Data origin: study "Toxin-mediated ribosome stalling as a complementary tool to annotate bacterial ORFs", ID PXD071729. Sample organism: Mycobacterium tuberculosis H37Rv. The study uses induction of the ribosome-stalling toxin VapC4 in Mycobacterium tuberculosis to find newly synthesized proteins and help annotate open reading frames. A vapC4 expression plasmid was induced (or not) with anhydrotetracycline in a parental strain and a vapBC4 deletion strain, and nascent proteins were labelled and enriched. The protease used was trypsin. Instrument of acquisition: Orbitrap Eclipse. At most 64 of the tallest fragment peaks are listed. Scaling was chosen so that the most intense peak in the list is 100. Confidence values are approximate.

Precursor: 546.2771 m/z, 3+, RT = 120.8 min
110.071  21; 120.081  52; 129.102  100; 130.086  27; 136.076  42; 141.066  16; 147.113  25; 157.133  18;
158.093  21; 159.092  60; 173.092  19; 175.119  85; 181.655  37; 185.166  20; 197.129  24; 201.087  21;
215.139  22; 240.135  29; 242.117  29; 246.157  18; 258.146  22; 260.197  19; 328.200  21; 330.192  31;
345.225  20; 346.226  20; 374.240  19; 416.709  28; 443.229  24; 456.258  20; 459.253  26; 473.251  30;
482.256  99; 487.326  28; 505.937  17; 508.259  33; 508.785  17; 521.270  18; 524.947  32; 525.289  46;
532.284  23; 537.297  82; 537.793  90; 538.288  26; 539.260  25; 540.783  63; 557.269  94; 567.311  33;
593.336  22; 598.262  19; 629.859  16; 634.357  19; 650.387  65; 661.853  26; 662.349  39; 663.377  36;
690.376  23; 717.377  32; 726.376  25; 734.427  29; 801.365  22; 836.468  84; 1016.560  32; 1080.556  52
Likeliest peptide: GGAEKNPM[Oxidation]WYLNLK 99%
Calculated mass: 1635.8079 Da
Matched intensity: 44%
Bonds covered: 10 of 13
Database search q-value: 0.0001
Protein match: Deazaflavin-dependent nitroreductase (ddn, P9WP15)
Protein's organism: Mycobacterium tuberculosis
Measured neutral mass: 1635.809 Da
Order taken from the database: G1-A3, P7-M8
What each peak is: 129.102 (y(1)-H2O); 130.086 (y(1)-NH3); 136.076 (immonium Y); 147.113 (y(1)); 158.093 (a(3)); 159.092 (immonium W); 260.197 (y(2)); 374.240 (y(3)); 443.229 (b(5)); 487.326 (y(4)); 508.785 (y(8)-CH4SO++); 524.947 (prec-CH4SO+++); 539.260 (b(6)-H2O); 540.783 (y(8)++); 557.269 (b(6)); 650.387 (y(5)); 661.853 (y(10)++); 662.349 (y(10)++ isotope); 717.377 (y(11)-H2O++); 726.376 (y(11)++); 801.365 (b(8)); 836.468 (y(6)); 1016.560 (y(8)-CH4SO); 1080.556 (y(8))